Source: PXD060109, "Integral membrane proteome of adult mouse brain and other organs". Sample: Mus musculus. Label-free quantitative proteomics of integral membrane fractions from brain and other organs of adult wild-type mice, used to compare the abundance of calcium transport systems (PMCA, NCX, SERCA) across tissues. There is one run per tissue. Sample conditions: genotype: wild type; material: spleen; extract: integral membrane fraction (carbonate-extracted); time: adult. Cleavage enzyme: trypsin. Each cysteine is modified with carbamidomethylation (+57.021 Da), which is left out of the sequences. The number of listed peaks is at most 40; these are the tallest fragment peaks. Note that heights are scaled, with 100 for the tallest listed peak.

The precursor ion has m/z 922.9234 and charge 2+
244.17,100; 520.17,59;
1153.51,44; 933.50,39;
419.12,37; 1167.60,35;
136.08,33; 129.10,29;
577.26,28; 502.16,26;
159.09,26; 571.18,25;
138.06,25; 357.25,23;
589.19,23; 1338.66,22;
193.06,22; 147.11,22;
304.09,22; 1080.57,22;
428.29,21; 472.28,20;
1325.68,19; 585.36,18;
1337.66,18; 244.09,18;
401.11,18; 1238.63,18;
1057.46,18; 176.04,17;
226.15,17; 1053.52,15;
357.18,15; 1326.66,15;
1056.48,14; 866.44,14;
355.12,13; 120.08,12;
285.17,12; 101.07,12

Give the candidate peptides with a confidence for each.
- (fo)-M(ox)QDTSASFGYQLDLPK [0.90]

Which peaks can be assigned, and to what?
Imm-Q at 101.07; Imm-F at 120.08; y1-H2O at 129.10; Imm-Y at 136.08; y1 at 147.11; b1 at 176.04; y2-H2O at 226.15; internal QD at 244.09; y2 at 244.17; b2 at 304.09; b3-CH4SO at 355.12; internal QLD at 357.18; y3 at 357.25; b3-H2O at 401.11; b3 at 419.12; y4 at 472.28; b4-H2O at 502.16; b4 at 520.17; y5 at 585.36; b5-H2O at 589.19; y8 at 933.50; y9 at 1080.57; y10 at 1167.60; y11 at 1238.63; y12 at 1325.68

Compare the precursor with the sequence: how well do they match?
Against the calculated m/z of 922.9222, the error is +1.3 ppm.

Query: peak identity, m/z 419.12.
m/z 419.12 corresponds to b3, i.e. the first 3 residues (MQD), charge 1+.